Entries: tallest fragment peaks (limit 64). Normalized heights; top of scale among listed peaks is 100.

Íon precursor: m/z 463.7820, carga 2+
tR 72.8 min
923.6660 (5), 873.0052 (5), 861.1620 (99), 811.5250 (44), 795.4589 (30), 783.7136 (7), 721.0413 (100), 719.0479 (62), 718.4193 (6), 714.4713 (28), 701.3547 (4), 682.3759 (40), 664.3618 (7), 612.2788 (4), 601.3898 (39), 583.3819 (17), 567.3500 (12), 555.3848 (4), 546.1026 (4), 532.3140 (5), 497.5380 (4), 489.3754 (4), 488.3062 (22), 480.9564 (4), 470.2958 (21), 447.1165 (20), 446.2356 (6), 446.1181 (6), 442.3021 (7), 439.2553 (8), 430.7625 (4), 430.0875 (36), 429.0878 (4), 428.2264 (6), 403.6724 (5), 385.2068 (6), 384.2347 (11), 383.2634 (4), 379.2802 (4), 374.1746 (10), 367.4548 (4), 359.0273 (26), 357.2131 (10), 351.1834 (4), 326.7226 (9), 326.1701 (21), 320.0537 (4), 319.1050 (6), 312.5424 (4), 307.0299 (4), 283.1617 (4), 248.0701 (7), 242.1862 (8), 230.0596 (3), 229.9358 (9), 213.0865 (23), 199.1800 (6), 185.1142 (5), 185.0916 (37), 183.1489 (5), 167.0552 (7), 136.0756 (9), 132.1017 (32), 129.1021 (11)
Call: DPLLKDIL [near certain, 99%]
Monoisotopic mass: 925.5484 Da | Intensity explained: 40% | Cleavages seen: 7 of 7 | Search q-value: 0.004 | Protein match: Zinc finger protein 304 (ZNF304, Q9HCX3) | Measured neutral mass: 925.549 Da | Order taken from the database: none
Ion assignments: 132.1017 is y(1), 185.0916 is a(2), 213.0865 is b(2), 326.1701 is b(3), 357.2131 is internal-LKD, 439.2553 is b(4), 470.2958 is y(4)-H2O, 488.3062 is y(4), 567.3500 is b(5), 583.3819 is y(5)-H2O, 601.3898 is y(5), 664.3618 is b(6)-H2O, 682.3759 is b(6), 714.4713 is y(6), 795.4589 is b(7), 811.5250 is y(7)

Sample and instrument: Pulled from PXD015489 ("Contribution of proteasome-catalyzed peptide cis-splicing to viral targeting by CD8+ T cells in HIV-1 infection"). The analysed material came from Homo sapiens. Recorded for this sample: strain: C8166; material: T cell line cells; treatment: HIV-1 IIIB infection; extract: HLA class I-bound peptides (W6/32 immunoprecipitation). These are peptides measured without any protease digest. Acquired on Orbitrap Fusion Lumos.